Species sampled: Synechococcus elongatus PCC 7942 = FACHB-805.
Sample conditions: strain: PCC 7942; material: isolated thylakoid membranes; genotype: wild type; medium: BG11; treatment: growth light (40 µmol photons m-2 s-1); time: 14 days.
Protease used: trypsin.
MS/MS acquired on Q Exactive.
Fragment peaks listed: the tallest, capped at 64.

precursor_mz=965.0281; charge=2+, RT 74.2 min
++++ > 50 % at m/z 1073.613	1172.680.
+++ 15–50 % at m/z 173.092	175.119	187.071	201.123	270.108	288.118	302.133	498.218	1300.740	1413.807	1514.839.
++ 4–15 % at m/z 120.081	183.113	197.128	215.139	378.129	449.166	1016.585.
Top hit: EVGETLQVGSAALC(cam)LLIR - 90%
Molecular formula: C83H145N23O27S
Precursor mass error: +0.8 ppm
Matched intensity: 75%
Backbone bonds with an ion: 5 of 17
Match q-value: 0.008
Protein match: Membrane protein of uknown function UCP014873 (Synpcc7942_0096, Q31S41)
Organism: Synechococcus elongatus
Residues the ladder does not order: E1-L6, S10-I17
Identified fragments: {"y1": 175.119, "y9": 1016.585, "y10": 1073.613, "y11": 1172.680, "y12": 1300.740, "b5-18": 498.218, "a2": 201.123, "int. GE": 187.071, "int. TL-18": 197.128, "int. TL": 215.139, "int. GET-18": 270.108, "int. GET": 288.118}